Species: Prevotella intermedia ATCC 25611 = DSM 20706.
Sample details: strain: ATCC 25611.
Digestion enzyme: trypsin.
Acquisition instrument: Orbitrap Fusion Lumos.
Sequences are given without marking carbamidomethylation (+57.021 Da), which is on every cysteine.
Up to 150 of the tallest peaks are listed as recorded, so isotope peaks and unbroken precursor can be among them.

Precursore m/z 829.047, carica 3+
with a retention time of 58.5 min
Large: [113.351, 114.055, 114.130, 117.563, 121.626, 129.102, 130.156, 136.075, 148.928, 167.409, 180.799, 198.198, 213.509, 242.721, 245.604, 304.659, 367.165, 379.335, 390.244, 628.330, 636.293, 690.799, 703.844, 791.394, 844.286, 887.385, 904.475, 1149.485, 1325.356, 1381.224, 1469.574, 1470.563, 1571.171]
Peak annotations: 887.39 -> y6; 1149.49 -> y8 +FD; 628.33 -> b6; 791.39 -> b7 +Y; 904.48 -> b8 +L; 129.10 -> y1-H2O; 114.06 -> b2-NH3²⁺; 136.08 -> Y immonium
Potential peptides:
1. DKAEAIYLLGDM(+15.99)FDFWDEYK (prob. 90%)
Chemical formula: C116H161N23O36S; Theoretical neutral mass: 2484.1195 Da; Measured neutral mass: 2484.119 Da